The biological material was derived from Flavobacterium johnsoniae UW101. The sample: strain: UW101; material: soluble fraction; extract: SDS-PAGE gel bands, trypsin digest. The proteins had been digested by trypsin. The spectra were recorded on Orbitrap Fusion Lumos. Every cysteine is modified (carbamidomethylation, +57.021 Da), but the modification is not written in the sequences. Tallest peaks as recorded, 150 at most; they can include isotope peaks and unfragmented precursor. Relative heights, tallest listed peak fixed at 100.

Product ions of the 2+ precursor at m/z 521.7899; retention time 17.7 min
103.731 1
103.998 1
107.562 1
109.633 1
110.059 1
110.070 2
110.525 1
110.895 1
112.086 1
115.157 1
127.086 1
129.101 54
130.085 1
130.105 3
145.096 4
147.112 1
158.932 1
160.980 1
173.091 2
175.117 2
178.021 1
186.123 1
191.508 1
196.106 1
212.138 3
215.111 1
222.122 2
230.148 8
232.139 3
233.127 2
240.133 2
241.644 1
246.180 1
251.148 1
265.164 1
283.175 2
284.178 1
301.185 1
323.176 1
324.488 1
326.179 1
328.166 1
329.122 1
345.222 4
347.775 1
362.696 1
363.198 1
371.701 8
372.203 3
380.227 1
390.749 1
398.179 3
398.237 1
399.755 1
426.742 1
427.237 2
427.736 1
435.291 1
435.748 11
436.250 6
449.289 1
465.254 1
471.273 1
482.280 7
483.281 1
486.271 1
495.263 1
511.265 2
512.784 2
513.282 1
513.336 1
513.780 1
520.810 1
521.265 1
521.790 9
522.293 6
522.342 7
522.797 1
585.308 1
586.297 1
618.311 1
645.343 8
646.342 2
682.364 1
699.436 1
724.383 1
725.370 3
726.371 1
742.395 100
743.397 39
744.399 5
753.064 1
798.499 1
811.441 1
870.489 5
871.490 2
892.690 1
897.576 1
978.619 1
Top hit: ATKPYHIGR
Confidence: very strong, 99%
Mods: none
Share of listed intensity explained: 73%
Organism: Flavobacterium johnsoniae
Cleavage: one end was not made by the enzyme
Order not shown by the fragments: none
Peak assignments: 742.395 = y6 | 743.397 = y6 iso1 | 435.748 = y7++ | 521.790 = p++ | 371.701 = y6++ | 230.148 = int(TK) | 645.343 = y5 | 482.280 = y4 | 522.293 = p++ iso1 | 436.250 = y7++ iso1 | 870.489 = y7 | 744.399 = y6 iso2 | 345.222 = y3 | 145.096 = a2 | 372.203 = y6++ iso1 | 725.370 = y6-NH3 | 232.139 = y2 | 212.138 = int(TK-H2O) | 398.179 = int(PYH) | 175.117 = y1 | 110.070 = Imm-H | 283.175 = b3-H2O | 173.091 = b2 | 511.265 = int(PYHI) | 512.784 = p-H2O++ | 427.237 = y7-NH3++ | 646.342 = y5 iso1 | 871.490 = y7 iso1 | 513.282 = p-H2O++ iso1 | 726.371 = y6-NH3 iso1 | 241.644 = y4++ | 465.254 = y4-NH3 | 513.780 = p-H2O++ iso2 | 522.797 = p++ iso2 | 486.271 = y8++ | 301.185 = b3 | 251.148 = int(HI) | 380.227 = b4-H2O | 483.281 = y4 iso1 | 323.176 = y5++ | 427.736 = y7-NH3++ iso1 | 811.441 = b7 | 398.237 = b4 | 284.178 = b3-H2O iso1 | 215.111 = y2-NH3 | 112.086 = Imm-R-NH3